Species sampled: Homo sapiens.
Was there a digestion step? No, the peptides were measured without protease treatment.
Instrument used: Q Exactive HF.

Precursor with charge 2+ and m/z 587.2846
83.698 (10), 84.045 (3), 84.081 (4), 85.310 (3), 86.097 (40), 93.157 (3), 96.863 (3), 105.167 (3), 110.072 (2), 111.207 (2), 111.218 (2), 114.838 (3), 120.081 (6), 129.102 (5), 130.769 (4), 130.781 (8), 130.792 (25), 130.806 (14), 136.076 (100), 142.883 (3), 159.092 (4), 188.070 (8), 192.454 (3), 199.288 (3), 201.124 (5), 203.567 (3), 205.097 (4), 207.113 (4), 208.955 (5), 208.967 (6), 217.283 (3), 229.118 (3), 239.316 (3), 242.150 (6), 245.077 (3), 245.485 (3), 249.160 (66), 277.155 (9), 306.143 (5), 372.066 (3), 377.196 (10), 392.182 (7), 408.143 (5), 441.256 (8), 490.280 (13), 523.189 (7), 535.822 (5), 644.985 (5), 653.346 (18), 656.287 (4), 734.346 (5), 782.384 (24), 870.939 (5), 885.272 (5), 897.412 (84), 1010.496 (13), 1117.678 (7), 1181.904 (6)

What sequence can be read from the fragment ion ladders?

Neutral precursor mass: 1172.555 Da, from m/z 587.2846 at charge 2+.

y ladder as read from the C-terminus, with water plus a proton (19.018) as the base:
y(n) 377.196: +358.178 = a gap, not read here
y(n) 490.280: +113.084 = L/I
y(n) 653.346: +163.066 = Y
y(n) 782.384: +129.038 = E
y(n) 897.412: +115.028 = D
y(n) 1010.496: +113.084 = L/I
Last y ion to whole peptide (MH+): 163.07 = Y

b series, read from the N-terminus, beginning at a proton (1.007):
b2 277.155: +276.148 = a gap consistent with L/I + Y
b3 392.182: +115.027 = D

Sequence with mass gaps: YLDEYL{358.178}. Mass does not tell L from I, so L stands for either.

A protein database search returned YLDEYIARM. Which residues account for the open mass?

Gap 358.178 -> ARM (358.179)
Total: 1172.554 Da calculated, 1172.555 Da from the precursor.

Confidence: 99%
Assigned peaks:
mz,ion
84.045,imm E-H2O
86.097,imm L/I
136.076,imm Y
201.124,internal LD-CO
229.118,internal LD
245.077,internal DE
249.160,a2
277.155,b2
377.196,y3
392.182,b3
408.143,internal DEY
490.280,y4
653.346,y5
782.384,y6
897.412,y7
1010.496,y8